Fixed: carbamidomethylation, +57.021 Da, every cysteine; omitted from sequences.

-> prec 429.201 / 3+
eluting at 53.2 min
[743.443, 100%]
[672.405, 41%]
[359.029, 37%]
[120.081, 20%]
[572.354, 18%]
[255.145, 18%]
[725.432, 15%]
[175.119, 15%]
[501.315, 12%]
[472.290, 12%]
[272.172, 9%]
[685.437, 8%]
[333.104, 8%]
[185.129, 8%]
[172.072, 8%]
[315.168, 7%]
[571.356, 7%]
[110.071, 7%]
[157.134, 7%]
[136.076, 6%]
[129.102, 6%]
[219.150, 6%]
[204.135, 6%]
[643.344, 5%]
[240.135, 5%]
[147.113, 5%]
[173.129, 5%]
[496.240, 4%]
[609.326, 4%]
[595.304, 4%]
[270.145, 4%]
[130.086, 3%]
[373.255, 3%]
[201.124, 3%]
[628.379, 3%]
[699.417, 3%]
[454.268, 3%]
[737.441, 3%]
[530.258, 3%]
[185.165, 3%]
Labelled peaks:
immonium F: 120.081
y1: 175.119
immonium H: 110.071
y4: 595.304
Top candidate: FPHGDHFCLR (tentative, 60%) / anything else (tentative, 40%)

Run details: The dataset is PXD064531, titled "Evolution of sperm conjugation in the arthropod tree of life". The sample: organism: Cuerna striata; material: spermatostyles (pooled from several males); extract: SDS-PAGE gel slice, in-gel tryptic digest; fraction: gel slice 3. Peptides were generated by digestion with trypsin. Spectra were acquired on Orbitrap Fusion Lumos.